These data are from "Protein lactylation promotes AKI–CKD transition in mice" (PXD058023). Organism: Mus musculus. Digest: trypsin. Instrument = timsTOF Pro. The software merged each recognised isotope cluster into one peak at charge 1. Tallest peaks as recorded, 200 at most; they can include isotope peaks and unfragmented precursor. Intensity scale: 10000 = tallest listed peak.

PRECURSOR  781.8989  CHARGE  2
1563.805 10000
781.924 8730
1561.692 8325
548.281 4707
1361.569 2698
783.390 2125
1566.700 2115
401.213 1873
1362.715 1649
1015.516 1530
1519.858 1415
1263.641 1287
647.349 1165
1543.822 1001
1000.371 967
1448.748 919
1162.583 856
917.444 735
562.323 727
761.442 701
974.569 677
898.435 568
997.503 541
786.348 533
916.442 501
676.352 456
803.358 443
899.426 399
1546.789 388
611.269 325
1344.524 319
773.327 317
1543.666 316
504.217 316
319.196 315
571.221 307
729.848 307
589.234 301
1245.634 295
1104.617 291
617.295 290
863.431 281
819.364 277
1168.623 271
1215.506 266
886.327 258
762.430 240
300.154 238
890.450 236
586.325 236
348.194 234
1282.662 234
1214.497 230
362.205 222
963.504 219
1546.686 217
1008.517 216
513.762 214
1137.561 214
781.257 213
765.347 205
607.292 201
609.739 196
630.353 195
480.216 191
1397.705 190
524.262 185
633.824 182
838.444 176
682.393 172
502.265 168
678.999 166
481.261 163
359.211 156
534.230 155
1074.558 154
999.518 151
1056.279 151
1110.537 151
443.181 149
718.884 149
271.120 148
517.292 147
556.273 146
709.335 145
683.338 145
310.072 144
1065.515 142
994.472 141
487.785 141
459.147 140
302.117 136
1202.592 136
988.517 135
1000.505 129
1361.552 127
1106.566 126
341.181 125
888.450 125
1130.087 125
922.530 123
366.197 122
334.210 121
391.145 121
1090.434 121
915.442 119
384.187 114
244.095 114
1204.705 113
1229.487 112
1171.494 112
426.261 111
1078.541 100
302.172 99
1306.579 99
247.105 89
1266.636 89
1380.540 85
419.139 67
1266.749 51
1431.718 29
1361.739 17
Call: EAVC[+57.0215]EK[+86.0368]LVFPER
Reliability: 90%
Could also be: -
Mods: carbamidomethylation on C4 and hydroxyisobutyrylation on K6
Elemental formula: C69H111N17O22S
Calculated mass: 1561.7810 Da
Precursor mass error: +1.4 ppm
Share of listed intensity explained: 24%
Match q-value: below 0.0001
Species: Mus musculus
Precursor neutral mass: 1561.783 Da
Residues whose order the peaks leave open: E1-A2, C4-E5, P10-R12
Ions assigned:
b(3): 300.154
y(3)-17: 384.187
y(3): 401.213
y(7)^2+: 487.785
y(4): 548.281
b(5)-18: 571.221
b(5): 589.234
internal C[+57.0215]EK[+86.0368]L: 617.295
y(5): 647.349
b(6): 803.358
a(7): 888.450
b(7)-18: 898.435
b(7)-17: 899.426
b(7): 916.442
y(7): 974.569
b(8)-18: 997.503
b(8): 1015.516
b(9): 1162.583
y(9)-18: 1245.634
y(9): 1263.641
y(10): 1362.715